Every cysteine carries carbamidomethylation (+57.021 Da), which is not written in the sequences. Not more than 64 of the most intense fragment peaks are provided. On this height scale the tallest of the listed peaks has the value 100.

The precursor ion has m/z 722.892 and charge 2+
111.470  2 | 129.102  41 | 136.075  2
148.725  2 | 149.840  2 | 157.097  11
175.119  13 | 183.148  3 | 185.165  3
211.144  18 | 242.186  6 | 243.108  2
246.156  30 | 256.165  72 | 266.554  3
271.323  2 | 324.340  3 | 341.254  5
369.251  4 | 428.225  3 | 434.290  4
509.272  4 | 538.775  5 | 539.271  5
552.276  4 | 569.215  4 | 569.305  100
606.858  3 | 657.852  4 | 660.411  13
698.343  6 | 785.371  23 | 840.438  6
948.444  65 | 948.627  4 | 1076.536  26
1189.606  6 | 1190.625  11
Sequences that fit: {"GVVIKYSEPPEAR": "99%"}
Calculated monoisotopic mass: 1443.7722 Da
Bonds covered: 9 of 12
Source protein: Smad nuclear-interacting protein 1 (SNIP1, Q8TAD8)
Residues: 241-253
Protein's organism: Homo sapiens
Measured neutral mass: 1443.769 Da
Peak assignments: y(1) = 175.119, y(2) = 246.156, y(5) = 569.305, y(6) = 698.343, y(7) = 785.371, y(8) = 948.444, y(9) = 1076.536, y(9)^2 = 538.775, y(10) = 1189.606, b(2) = 157.097, b(3) = 256.165, b(4) = 369.251, b(6) = 660.411, y(5)-NH3 = 552.276, a(2) = 129.102, a(4) = 341.254, internal-IK = 242.186, imm Y = 136.075

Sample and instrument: Sample origin: Homo sapiens. The digestion used trypsin. Fragmented using HCD.